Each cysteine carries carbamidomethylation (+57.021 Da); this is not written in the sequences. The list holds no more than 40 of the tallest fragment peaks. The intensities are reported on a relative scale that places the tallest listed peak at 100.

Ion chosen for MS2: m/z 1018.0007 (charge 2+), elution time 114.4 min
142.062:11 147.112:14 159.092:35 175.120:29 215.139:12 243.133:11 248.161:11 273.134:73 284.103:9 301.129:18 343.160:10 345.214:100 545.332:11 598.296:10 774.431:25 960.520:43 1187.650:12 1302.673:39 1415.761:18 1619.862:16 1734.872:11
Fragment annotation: 147.112 = y1 | 248.161 = y2 | 345.214 = y3 | 545.332 = y5 | 774.431 = y7 | 960.520 = y8 | 1187.650 = y10 | 1302.673 = y11 | 1415.761 = y12 | 1619.862 = y14 | 1734.872 = y15 | 301.129 = b2 | 284.103 = b2-NH3 | 273.134 = a2 | 343.160 = internal IDN | 159.092 = imm W
What it could be: {"NWDGFIDNIWTQSLPTK": 0.99}
Modified residues: none
Chemical formula: C94H135N23O28
Explained intensity: 86%
Cleavages seen: 11 of 16
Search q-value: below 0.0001
Observed mass: 2033.987 Da
Order not shown by the fragments: N1-W2, G4-F5, N8-I9, T11-Q12, S13-L14

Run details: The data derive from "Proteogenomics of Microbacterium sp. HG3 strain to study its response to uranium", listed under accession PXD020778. The sample is from Microbacterium sp. Recorded for this sample: strain: HG3. The protease used was trypsin. Source instrument: Q Exactive HF.